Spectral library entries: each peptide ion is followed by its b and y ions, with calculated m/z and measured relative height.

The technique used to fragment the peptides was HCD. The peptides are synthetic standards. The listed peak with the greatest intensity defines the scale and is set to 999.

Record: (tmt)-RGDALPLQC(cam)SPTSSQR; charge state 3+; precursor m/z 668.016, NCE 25
279.664,333 b3++;
476.793,666 b7++;
540.822,999 b8++;
620.837,333 b9++;
630.804,333 y11++;
664.353,666 b10++;
675.342,666 y6;
742.441,333 b5;
762.374,333 y7;
922.405,666 y8

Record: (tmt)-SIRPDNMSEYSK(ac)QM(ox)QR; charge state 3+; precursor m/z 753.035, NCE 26
175.119,70 y1;
293.697,60 b3++;
303.178,20 y2;
399.737,999 b5++;
418.208,30 y6++;
450.213,20 y3;
456.759,50 b6++;
499.740,20 y7++;
522.279,70 b7++;
565.795,40 b8++;
578.271,40 y4;
630.316,230 b9++;
711.848,130 b10++;
755.364,100 b11++;
835.409,60 y6;
840.417,80 b12++;
904.446,80 b13++;
977.964,40 b14++;
998.472,70 y7;
1041.993,50 b15++;
1214.547,20 y9;
1459.630,70 y11

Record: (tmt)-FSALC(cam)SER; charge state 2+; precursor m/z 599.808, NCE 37
175.119,999 y1;
304.162,70 y2;
377.239,270 b1;
391.194,80 y3;
464.271,220 b2;
535.308,749 b3;
551.224,90 y4;
648.392,709 b4;
664.308,80 y5;
735.345,120 y6;
808.422,340 b5;
822.377,500 y7;
895.455,180 b6;
1024.497,320 b7

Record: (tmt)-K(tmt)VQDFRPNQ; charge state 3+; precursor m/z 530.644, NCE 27
147.076,44 y1;
294.218,44 b1++;
343.752,44 b2++;
358.172,44 y3;
407.781,44 b3++;
465.295,999 b4++;
538.829,22 b5++;
616.879,44 b6++;
661.342,355 y5

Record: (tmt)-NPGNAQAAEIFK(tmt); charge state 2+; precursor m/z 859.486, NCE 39
344.213,999 b1;
376.276,400 y1;
441.266,60 b2;
498.287,90 b3;
523.344,440 y2;
612.330,230 b4;
636.428,260 y3;
683.367,140 b5;
687.883,20 y11++;
765.471,160 y4;
811.426,150 b6;
836.508,190 y5;
882.463,100 b7;
907.545,180 y6;
953.500,80 b8;
1035.604,70 y7;
1082.543,140 b9;
1106.641,60 y8;
1195.627,40 b10;
1220.684,30 y9;
1277.705,20 y10;
1342.695,20 b11;
1374.758,140 y11

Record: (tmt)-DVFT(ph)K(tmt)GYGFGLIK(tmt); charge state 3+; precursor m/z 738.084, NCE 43
345.197,999 b1;
376.276,669 y1;
444.266,320 b2;
489.360,260 y2;
591.334,140 b3;
602.444,70 y3;
659.465,210 y4;
720.953,60 y9++;
806.534,60 y5;
863.555,130 y6;
1026.619,40 y7;
1083.640,100 y8

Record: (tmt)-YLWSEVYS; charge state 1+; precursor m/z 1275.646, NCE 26
393.234,170 b1;
506.318,370 b2;
692.397,370 b3;
779.429,220 b4;
883.420,10 y7;
908.472,779 b5;
1007.540,999 b6;
1170.603,579 b7

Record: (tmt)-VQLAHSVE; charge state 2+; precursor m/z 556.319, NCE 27
148.060,40 y1;
247.129,30 y2;
329.239,10 b1;
334.161,50 y3;
389.742,480 b5++;
433.258,999 b6++;
457.297,20 b2;
471.220,100 y4;
482.793,390 b7++;
542.257,20 y5;
570.381,70 b3;
641.418,290 b4;
778.477,140 b5;
865.509,20 b6

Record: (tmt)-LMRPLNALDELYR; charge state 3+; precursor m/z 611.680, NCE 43
175.119,709 y1;
315.702,90 b3++;
338.182,110 y2;
343.254,310 b1;
364.228,10 b4++;
420.770,30 b5++;
451.266,220 y3;
474.295,190 b2;
477.791,100 b6++;
513.310,130 b7++;
569.852,80 b8++;
580.309,490 y4;
627.366,999 b9++;
630.396,20 b3;
680.373,10 y11++;
691.887,460 b10++;
695.336,230 y5;
745.893,30 y12++;
748.429,60 b11++;
808.420,130 y6;
829.961,30 b12++;
879.457,130 y7;
993.500,130 y8;
1025.613,20 b7;
1106.584,20 y9;
1203.637,160 y10;
1253.724,50 b9;
1382.766,20 b10

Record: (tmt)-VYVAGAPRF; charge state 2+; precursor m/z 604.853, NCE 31
166.086,20 y1;
329.239,430 b1;
419.240,80 y3;
490.277,50 y4;
492.302,220 b2;
522.314,300 b8++;
547.299,120 y5;
591.370,270 b3;
618.336,260 y6;
662.407,180 b4;
717.404,270 y7;
719.429,509 b5;
790.466,849 b6;
880.468,999 y8

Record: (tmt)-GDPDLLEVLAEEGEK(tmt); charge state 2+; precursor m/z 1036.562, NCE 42
287.192,120 b1;
376.276,230 y1;
402.219,999 b2;
499.271,10 b3;
505.318,30 y2;
562.340,120 y3;
614.298,360 b4;
673.374,20 y10++;
691.382,60 y4;
727.382,110 b5;
820.425,30 y5;
840.466,70 b6;
891.462,50 y6;
969.509,110 b7;
1004.546,30 y7;
1068.578,40 b8;
1103.615,10 y8;
1181.661,10 b9

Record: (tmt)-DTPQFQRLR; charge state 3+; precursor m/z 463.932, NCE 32
175.119,333 y1;
288.203,111 y2;
345.197,278 b1;
446.245,999 b2;
472.775,222 y7++;
523.299,833 y8++;
551.796,333 b7++;
608.338,111 b8++;
671.356,278 b4